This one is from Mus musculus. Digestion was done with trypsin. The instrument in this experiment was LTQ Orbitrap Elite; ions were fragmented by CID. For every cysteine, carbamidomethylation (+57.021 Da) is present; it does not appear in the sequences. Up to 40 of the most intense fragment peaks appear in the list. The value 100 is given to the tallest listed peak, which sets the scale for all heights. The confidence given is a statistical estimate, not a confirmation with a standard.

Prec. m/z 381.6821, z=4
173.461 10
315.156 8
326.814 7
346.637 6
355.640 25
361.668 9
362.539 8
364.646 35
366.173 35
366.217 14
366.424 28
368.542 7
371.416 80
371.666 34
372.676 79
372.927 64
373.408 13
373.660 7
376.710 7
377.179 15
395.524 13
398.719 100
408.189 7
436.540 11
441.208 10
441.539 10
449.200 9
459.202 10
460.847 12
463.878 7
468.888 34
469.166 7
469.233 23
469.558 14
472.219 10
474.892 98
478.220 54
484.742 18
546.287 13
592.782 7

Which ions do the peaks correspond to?
546.29: y(4), 398.72: y(6)²⁺, 484.74: y(8)²⁺, 592.78: y(10)²⁺, 395.52: y(10)³⁺, 474.89: y(12)³⁺, 441.21: b(4), 364.65: b(7)²⁺, 326.81: b(9)³⁺, 355.64: b(7)-H2O²⁺, 377.18: prec-H2O⁴⁺

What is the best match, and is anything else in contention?
1. TTHTDGDIHELER 0.90

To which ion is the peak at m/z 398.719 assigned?
You are looking at y(6)²⁺ at m/z 398.719, which corresponds to the last 6 residues (IHELER), charge 2+.

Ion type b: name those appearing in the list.
b4, b7 and b9.